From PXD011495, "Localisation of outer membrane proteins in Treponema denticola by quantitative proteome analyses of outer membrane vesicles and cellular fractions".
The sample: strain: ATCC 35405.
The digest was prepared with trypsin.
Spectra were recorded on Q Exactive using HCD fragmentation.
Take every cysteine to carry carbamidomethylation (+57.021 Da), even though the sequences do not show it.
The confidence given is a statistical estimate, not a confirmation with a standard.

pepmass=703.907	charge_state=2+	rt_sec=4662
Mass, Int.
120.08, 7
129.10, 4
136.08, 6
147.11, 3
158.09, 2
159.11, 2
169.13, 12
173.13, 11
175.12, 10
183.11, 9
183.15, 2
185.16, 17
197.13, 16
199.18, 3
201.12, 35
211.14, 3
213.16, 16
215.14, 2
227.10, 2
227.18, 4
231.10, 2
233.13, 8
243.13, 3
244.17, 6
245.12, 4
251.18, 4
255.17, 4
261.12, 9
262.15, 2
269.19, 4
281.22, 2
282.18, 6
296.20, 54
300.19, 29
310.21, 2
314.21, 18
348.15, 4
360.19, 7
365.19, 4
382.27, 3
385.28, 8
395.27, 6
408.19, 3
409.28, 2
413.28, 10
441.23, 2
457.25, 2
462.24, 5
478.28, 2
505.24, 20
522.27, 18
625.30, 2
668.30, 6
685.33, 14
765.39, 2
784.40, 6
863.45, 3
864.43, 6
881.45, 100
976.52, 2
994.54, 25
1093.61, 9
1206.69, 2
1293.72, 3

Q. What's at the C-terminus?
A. Arginine, symbol R.

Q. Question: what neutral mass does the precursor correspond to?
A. Computed: 1405.799 Da. Method: (m/z − 1.00728) × 2.

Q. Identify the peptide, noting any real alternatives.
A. {"ISLVLPVYPYSR": "99%"}

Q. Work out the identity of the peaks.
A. immonium Y (136.08), y1-NH3 (158.09), int. PV-CO (169.13), a2 (173.13), y1 (175.12), b2-H2O (183.11), int. LP-CO (183.15), int. LV-CO (185.16), int. PV (197.13), b2 (201.12), int. LP (211.14), int. LV (213.16), int. YP-CO (233.13), y2-NH3 (245.12), int. YP (261.12), y2 (262.15), int. SLV-H2O (282.18), b3-H2O (296.20), int. SLV (300.19), int. VLP (310.21), b3 (314.21), int. PYS (348.15), int. PVY (360.19), a4 (385.28), b4-H2O (395.27), y3-NH3 (408.19), int. VLPV (409.28), b4 (413.28), y7++ (441.23), int. PVYP (457.25), y4-NH3 (505.24), y4 (522.27), y5-NH3 (668.30), y5 (685.33), y6 (784.40), y7-H2O (863.45), y7-NH3 (864.43), y7 (881.45), y8-H2O (976.52), y8 (994.54), y9 (1093.61), y10 (1206.69), y11 (1293.72)

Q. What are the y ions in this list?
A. y1, y2, y4, y5, y6, y7, y8, y9, y10 and y11.

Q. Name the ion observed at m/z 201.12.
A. That's b2 at m/z 201.12, in other words the first 2 residues (IS), charge 1+.